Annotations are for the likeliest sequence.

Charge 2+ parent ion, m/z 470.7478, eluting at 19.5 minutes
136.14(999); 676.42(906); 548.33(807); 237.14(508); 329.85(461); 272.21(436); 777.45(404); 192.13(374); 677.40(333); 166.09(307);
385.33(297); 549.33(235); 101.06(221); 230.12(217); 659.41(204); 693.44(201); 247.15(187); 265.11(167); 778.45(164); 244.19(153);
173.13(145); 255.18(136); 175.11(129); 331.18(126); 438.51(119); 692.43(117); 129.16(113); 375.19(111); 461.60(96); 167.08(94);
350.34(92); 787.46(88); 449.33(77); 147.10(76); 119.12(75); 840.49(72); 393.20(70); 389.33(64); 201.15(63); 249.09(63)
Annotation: 175.11 -> y1 +R, 272.21 -> y2 +P, 385.33 -> y3 +L, 548.33 -> y4 +Y, 676.42 -> y5 +Q, 777.45 -> y6 +T, 389.33 -> y6++, 265.11 -> b2 +YT, 393.20 -> b3 +Q, 255.18 -> y2-NH3, 659.41 -> y5-NH3, 247.15 -> b2-H2O, 375.19 -> b3-H2O, 237.14 -> a2, 461.60 -> precursor-H2O++, 549.33 -> y4 M+1, 677.40 -> y5 M+1, 778.45 -> y6 M+1
Candidate: YTQYLPR - 99%
Precursor error: -0.4 ppm
Matched intensity: 55%
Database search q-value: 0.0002
Species: Ruminiclostridium cellulolyticum
Measured neutral mass: 939.481 Da

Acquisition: Sample conditions: organism: Ruminiclostridium cellulolyticum + Desulfovibrio vulgaris + Methanospirillum hungatei + Methanosaeta concilii; strain: H10 + Hildenborough + JF-1 + GP6; material: cells (quad-culture cell pellet); medium: modified VM medium with 10 g/L cellulose. Digestion protease: trypsin. Acquisition: HCD on LTQ Orbitrap Elite. The fragment scans are low resolution (about ±0.5 m/z).